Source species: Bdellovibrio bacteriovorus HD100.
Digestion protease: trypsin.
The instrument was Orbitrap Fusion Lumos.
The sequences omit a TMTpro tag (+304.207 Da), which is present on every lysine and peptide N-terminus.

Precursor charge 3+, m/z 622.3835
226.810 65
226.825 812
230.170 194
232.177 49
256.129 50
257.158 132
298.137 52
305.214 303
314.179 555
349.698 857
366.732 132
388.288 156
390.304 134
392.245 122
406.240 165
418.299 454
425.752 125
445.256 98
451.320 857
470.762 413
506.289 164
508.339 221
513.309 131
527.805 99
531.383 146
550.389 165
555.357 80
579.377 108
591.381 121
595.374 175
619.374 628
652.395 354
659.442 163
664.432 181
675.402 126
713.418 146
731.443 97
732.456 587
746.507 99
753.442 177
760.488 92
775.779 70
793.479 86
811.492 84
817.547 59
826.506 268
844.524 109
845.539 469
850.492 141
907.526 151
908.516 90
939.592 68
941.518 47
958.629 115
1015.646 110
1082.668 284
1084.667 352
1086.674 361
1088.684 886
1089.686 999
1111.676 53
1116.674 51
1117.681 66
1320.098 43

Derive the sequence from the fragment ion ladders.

The neutral mass of the precursor (m/z 622.3835, 3+) is 1864.129 Da.

The y ions, taken from the C-terminus, build up from water plus a proton (19.018):
y1 451.320: +432.302 = K(+304.21)
y2 508.339: +57.019 = G
y3 595.374: +87.035 = S
y4 652.395: +57.021 = G
y5 753.442: +101.047 = T
y6 850.492: +97.050 = P
y7 907.526: +57.034 = G
Intact peptide (MH+) less the final y ion: 957.61 = an unassigned stretch

We read the b series from the N-terminus, starting from a proton (1.007):
b1 392.245: +391.238 = S with the terminal +304.21
b2 506.289: +114.044 = N
b3 619.374: +113.085 = L/I
b4 732.456: +113.082 = L/I
b5 845.539: +113.083 = L/I
b6 958.629: +113.090 = L/I
b7 1015.646: +57.017 = G

SNILLIGPTGSGK, calculated mass 1864.128 Da, is the peptide that was matched. The steps do not tell L from I, so the letters chosen there are not shown by the ladders.

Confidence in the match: secure
Marked peaks: [(451.32, "y1"), (619.37, "b3"), (732.46, "b4"), (845.54, "b5"), (652.40, "y4"), (305.21, "tag ion"), (508.34, "y2"), (753.44, "y5"), (595.37, "y3"), (506.29, "b2"), (907.53, "y7"), (850.49, "y6"), (425.75, "y6²⁺"), (392.25, "b1"), (591.38, "a3"), (958.63, "b6"), (1015.65, "b7"), (445.26, "y7-H2O²⁺"), (817.55, "a5"), (256.13, "internal-GPT")]